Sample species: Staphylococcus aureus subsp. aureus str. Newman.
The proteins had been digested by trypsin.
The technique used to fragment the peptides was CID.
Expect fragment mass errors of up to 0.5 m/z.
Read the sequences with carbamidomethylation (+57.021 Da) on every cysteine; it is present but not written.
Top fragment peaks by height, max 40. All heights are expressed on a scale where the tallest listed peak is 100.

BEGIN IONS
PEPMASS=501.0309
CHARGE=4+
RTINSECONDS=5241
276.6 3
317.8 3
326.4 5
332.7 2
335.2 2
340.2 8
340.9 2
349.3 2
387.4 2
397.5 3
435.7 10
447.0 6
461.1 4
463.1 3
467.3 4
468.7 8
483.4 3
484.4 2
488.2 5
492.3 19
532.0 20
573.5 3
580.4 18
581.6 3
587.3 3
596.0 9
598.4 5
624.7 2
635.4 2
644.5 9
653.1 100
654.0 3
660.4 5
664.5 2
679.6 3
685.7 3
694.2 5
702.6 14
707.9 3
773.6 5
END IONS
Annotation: 532.0 -> y(9)++; 596.0 -> y(10)++; 653.1 -> y(11)++; 435.7 -> y(11)+++; 702.6 -> y(12)++; 598.4 -> b(5)+; 467.3 -> b(4)-H2O+; 580.4 -> b(5)-H2O+; 581.6 -> b(5)-H2O+ iso1
Best candidate: EKLNIVNQGLLDPEKYK, almost certain
Modified residues: none; Precursor mass error: +0.1 ppm; Cleavages seen: 4 of 16; Protein: UPF0435 protein SAV1880 (SAV1880, Q99T01); Protein positions: 14-30; Species: Staphylococcus aureus; Precursor neutral mass: 2000.094 Da; Order not fixed by the main ion series: E1-I5, G9-K17